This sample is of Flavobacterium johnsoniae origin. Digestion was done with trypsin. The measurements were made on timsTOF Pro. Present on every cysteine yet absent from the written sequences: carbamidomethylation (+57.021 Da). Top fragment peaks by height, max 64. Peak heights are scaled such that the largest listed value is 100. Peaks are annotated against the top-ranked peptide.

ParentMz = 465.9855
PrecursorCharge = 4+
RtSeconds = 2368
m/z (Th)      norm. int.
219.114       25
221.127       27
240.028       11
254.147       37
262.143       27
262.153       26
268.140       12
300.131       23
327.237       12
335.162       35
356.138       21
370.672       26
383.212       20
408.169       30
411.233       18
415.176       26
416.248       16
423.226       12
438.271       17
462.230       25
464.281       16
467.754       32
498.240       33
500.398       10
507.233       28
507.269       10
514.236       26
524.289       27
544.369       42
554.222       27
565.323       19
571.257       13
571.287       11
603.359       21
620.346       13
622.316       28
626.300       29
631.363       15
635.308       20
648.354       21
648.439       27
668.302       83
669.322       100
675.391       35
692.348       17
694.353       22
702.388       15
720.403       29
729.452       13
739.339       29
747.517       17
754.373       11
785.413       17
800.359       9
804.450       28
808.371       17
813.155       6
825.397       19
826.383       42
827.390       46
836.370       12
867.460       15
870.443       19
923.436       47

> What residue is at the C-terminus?
The residue is arginine (R).

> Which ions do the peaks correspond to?
262.153 -> y_2 | 514.236 -> y_4 | 571.257 -> y_5 | 668.302 -> y_6 | 739.339 -> y_7 | 826.383 -> y_8 | 923.436 -> y_9 | 720.403 -> b_6 | 867.460 -> b_7 | 554.222 -> y_5-NH3 | 808.371 -> y_8-H2O | 702.388 -> b_6-H2O

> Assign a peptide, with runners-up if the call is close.
IDKYVTFAPSAPGHDSR, 99%

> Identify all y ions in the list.
y2, y4, y5, y6, y7, y8 and y9.

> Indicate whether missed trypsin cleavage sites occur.
No cut occurred after K3, so the count is 1.

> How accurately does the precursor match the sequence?
theoretical_mz=465.9864; error=-2.0 ppm.

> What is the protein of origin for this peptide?
Cell envelope biogenesis protein OmpA (BKM63_04650, A0A1J7CPQ2), residues 94 to 110.